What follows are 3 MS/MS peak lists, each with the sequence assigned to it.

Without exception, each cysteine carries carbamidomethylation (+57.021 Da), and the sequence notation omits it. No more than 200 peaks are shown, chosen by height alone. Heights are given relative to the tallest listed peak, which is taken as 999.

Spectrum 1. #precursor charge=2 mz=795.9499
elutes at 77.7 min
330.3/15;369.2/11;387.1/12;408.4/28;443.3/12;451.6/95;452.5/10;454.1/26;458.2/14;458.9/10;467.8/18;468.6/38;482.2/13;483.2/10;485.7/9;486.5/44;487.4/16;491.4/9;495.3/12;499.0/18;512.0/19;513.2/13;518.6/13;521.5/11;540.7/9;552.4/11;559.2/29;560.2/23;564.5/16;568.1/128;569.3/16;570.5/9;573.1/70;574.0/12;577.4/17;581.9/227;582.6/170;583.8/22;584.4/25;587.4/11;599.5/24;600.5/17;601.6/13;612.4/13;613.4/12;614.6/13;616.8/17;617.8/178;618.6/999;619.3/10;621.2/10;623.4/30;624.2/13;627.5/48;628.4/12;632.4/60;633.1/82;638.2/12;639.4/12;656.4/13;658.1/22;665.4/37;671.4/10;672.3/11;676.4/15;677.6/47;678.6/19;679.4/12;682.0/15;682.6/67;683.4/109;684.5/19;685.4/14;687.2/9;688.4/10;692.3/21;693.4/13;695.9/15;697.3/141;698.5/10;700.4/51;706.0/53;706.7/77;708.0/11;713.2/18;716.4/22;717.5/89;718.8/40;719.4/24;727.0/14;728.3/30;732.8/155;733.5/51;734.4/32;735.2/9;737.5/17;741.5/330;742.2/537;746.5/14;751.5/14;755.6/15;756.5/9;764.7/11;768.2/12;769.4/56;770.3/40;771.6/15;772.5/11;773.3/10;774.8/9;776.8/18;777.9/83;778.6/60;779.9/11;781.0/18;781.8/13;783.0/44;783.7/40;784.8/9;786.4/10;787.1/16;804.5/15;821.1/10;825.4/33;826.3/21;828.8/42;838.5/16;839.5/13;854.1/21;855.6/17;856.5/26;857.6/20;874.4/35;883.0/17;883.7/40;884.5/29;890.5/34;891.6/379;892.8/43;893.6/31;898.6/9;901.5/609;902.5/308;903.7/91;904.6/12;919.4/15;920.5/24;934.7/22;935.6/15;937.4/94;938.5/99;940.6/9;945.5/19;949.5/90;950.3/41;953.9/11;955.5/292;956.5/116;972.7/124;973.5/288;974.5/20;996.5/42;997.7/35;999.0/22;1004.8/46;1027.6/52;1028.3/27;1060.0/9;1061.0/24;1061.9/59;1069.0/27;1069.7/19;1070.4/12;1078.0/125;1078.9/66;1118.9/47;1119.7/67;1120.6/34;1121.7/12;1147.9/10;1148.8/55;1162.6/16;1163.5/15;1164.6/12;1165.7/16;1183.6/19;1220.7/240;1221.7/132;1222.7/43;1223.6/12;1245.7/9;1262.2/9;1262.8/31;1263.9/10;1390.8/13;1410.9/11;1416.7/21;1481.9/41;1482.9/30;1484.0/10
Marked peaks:
mz,ion
618.6,y5
891.6,y8
955.5,b11-H2O
973.5,b11
683.4,b8-NH3
717.5,y6
769.4,b9-H2O
1148.8,y11
1004.8,y9
874.4,b10
1262.8,y12
408.4,y3
856.5,b10-H2O
974.5,b11 M+1
684.5,b8-NH3 M+1
1263.9,y12 M+1
Peptide: VTGANSGISSVPINLR[Label:13C(6)], probability 99%
PTMs: a heavy SILAC label on R16
Calculated mass: 1589.8832 Da
Backbone bonds with an ion: 7 of 15
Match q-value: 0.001

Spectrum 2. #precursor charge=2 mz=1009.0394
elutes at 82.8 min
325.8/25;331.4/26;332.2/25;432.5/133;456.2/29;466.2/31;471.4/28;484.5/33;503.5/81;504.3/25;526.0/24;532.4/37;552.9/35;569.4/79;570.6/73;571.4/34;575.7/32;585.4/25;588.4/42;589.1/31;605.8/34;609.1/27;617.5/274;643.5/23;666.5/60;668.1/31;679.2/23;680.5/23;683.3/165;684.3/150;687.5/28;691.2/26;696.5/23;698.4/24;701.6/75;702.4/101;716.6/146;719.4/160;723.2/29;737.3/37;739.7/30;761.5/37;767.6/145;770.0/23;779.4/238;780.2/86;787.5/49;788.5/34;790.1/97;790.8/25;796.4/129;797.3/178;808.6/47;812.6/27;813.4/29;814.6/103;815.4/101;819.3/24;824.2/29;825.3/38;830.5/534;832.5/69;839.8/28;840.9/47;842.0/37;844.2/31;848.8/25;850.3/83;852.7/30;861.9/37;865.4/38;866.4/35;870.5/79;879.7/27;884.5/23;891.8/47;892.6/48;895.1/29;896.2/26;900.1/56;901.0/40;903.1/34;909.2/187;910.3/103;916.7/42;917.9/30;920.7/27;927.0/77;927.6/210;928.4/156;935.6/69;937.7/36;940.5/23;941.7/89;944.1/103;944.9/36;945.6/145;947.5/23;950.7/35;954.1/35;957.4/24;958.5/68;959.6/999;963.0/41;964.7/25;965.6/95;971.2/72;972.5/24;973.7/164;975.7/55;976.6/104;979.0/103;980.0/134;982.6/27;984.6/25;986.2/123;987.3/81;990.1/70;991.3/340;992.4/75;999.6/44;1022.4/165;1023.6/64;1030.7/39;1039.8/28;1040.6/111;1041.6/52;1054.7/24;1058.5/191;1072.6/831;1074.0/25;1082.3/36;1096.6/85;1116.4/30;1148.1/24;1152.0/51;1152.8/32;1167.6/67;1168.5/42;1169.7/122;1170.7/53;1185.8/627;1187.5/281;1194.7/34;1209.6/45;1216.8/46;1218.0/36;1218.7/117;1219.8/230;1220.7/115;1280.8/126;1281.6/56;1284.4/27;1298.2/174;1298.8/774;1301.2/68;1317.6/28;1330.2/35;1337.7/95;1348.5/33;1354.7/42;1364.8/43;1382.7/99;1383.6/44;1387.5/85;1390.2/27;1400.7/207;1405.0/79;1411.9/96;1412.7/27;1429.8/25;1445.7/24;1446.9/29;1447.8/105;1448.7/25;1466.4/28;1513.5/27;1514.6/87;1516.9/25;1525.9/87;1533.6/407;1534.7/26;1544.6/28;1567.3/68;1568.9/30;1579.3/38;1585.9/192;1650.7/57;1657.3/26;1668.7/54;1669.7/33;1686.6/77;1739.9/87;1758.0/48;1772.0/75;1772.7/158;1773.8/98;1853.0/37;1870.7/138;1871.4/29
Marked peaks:
mz,ion
959.6,y9
1072.6,y10
1298.8,y12
1185.8,y11
830.5,y8
1187.5,b11
617.5,y6
927.6,b9-H2O
1400.7,b13
1585.9,b15
1058.5,b10
719.4,b7
716.6,y7
945.6,b9
432.5,y4
1280.8,y12-H2O
1169.7,b11-H2O
1040.6,b10-H2O
814.6,b8-H2O
702.4,b7-NH3
1382.7,b13-H2O
1411.9,y13
965.6,y18^2
1525.9,y14
1739.9,b17-H2O
503.5,y5
1772.0,y16
832.5,b8
1281.6,y12-H2O M+1
1758.0,b17
1853.0,b18-H2O
1568.9,b15-NH3
1412.7,y13 M+1
331.4,y3
1054.7,y10-H2O
Peptide: STGDMNILLLENVNATAIK, probability 99%
PTMs: none
Calculated mass: 2016.0561 Da
Backbone bonds with an ion: 15 of 18
Cleavage: one end was not made by the enzyme

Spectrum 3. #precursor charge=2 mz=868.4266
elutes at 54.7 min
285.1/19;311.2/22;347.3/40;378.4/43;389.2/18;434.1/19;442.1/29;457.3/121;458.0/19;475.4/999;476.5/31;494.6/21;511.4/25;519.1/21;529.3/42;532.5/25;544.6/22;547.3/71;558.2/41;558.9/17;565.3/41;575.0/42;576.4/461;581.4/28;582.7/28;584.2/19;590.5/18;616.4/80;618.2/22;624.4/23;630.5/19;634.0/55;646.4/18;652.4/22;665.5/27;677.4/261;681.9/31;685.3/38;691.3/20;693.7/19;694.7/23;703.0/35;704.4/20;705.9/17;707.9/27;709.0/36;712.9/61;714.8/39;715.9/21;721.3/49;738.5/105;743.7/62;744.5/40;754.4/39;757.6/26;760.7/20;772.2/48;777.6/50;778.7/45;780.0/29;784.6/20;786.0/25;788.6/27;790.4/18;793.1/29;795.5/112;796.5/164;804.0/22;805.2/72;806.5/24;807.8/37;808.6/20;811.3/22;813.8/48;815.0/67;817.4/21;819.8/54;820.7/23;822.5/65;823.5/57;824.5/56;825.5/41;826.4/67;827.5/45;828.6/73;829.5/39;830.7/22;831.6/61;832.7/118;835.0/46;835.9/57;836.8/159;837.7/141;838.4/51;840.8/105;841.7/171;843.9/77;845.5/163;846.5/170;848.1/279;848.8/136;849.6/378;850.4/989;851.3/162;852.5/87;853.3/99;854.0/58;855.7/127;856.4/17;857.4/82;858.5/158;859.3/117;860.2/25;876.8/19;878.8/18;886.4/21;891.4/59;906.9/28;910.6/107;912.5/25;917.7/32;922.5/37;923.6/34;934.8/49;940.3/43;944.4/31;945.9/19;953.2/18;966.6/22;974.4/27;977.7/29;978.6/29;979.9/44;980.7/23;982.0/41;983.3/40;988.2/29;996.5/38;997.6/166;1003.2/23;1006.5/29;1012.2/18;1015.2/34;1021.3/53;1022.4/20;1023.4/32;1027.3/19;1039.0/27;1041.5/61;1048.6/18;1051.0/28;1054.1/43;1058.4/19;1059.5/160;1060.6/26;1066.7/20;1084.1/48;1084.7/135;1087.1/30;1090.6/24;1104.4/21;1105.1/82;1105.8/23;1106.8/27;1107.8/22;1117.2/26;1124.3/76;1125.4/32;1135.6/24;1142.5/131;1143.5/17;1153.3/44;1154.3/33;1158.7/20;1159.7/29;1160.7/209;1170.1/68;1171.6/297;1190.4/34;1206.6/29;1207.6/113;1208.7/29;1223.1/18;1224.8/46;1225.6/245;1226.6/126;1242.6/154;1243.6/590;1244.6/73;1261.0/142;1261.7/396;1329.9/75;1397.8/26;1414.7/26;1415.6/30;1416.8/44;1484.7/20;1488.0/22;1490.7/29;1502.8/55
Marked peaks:
mz,ion
1171.6,y12
1225.6,y13-NH3
997.6,y10
796.5,y8
1242.6,y13
1084.7,y11
1226.6,y13-NH3 M+1
910.6,y9
547.3,b6-H2O
826.4,b9
721.3,b8-H2O
827.5,b9 M+1
1416.8,y15
940.3,b10
922.5,b10-H2O
652.4,b7
Peptide: FTASSASSSNLTTPGSSK[Label:13C(6)], probability 90%
PTMs: a heavy SILAC label on K18
Calculated mass: 1734.8368 Da
Backbone bonds with an ion: 7 of 17
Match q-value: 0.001

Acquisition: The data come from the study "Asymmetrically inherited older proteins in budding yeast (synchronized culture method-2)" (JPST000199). The sample derives from Saccharomyces cerevisiae. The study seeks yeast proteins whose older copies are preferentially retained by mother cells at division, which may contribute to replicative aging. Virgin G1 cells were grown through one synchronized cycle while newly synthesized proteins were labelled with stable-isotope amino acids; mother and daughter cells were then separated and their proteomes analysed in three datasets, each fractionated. Cleavage enzyme: trypsin. Tandem mass spectra were obtained on LTQ Orbitrap. Fragment tolerance: 0.5 m/z.